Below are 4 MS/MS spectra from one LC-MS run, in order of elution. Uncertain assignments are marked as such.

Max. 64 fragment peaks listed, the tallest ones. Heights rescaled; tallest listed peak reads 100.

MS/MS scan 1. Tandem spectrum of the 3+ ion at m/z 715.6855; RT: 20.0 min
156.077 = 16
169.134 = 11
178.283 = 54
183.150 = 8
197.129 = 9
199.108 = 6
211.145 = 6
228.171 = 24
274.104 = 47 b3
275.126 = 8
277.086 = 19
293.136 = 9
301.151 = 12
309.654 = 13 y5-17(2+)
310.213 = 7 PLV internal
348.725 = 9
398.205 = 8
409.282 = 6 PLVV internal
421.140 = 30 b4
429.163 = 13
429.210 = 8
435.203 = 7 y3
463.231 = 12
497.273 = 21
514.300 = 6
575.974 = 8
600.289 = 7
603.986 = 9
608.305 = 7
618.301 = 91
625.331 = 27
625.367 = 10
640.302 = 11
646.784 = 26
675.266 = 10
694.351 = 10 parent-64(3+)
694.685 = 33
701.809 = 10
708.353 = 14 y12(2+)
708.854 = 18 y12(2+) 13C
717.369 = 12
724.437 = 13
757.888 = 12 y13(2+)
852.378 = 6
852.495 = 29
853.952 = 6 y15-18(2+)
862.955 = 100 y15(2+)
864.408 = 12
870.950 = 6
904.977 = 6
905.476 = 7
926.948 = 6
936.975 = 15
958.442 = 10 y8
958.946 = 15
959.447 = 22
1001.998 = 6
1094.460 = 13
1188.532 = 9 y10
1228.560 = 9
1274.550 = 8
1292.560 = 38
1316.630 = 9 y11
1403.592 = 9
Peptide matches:
1. SGEM[+15.9949]PLVVKTEGHESLC[+57.0215]QK	90%

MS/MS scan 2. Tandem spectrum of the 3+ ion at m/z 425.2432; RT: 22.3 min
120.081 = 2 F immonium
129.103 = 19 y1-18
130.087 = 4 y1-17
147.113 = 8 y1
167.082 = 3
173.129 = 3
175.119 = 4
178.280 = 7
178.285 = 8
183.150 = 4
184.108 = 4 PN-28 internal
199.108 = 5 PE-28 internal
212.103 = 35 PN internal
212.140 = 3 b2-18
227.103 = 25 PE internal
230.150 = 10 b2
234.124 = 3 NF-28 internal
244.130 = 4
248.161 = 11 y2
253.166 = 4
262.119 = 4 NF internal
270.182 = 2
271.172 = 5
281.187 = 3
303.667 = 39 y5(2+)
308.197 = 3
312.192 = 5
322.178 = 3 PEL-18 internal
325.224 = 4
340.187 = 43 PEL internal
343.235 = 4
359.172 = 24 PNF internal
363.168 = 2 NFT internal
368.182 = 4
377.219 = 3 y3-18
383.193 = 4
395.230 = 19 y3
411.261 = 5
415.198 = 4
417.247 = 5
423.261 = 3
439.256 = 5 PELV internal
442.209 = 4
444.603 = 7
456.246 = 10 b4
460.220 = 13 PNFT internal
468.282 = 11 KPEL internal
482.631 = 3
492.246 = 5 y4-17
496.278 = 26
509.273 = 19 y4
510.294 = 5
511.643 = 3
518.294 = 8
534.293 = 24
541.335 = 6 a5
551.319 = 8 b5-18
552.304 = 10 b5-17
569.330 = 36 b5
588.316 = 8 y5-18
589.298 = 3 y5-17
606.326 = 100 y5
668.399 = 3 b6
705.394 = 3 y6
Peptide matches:
1. TKPELVPNFTK	99%

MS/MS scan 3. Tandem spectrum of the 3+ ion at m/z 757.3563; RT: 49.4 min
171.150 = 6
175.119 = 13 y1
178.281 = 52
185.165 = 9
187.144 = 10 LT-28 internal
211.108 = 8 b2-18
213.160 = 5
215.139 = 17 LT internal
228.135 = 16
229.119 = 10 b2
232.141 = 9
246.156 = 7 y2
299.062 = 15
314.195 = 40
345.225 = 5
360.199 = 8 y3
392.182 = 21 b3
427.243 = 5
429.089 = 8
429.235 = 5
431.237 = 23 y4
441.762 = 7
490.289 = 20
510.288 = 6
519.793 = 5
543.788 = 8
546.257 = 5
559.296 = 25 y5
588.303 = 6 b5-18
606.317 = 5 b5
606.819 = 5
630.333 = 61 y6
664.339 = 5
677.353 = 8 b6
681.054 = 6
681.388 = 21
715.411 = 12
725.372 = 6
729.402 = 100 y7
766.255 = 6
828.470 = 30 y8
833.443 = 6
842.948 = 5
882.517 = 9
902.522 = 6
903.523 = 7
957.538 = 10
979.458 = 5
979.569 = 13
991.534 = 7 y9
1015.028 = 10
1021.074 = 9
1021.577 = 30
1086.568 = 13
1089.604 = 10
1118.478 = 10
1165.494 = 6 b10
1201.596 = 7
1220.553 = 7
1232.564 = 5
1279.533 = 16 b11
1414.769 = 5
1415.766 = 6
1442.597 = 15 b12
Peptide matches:
1. IDYLTADEEDNYVVAQANAR	99%

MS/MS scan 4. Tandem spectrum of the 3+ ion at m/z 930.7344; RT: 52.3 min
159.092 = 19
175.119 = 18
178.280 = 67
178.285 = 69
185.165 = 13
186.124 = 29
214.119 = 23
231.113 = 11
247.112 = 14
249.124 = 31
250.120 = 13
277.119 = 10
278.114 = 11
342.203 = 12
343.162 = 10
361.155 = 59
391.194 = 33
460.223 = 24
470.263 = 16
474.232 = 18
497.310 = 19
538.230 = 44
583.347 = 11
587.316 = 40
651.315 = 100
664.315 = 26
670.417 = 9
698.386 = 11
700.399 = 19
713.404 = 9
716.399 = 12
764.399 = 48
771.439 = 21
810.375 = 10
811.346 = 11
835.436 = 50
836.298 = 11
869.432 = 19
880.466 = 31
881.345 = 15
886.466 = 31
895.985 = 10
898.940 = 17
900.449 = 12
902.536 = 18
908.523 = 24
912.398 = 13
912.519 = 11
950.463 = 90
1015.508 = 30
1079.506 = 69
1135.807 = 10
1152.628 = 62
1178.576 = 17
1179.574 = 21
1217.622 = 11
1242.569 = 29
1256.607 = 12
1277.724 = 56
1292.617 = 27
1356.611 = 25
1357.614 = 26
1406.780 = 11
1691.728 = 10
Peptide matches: no reliable match

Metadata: Sample conditions: organism: Bacillus subtilis; material: purified RNA polymerase complex; genotype: RNAP from helD and rpoE (delta) deletion strain; treatment: HelD added; extract: SEC-enriched crosslinked peptides; fraction: SEC fraction 7. Enzymatic digestion was performed using trypsin. Spectra from Orbitrap Fusion Lumos.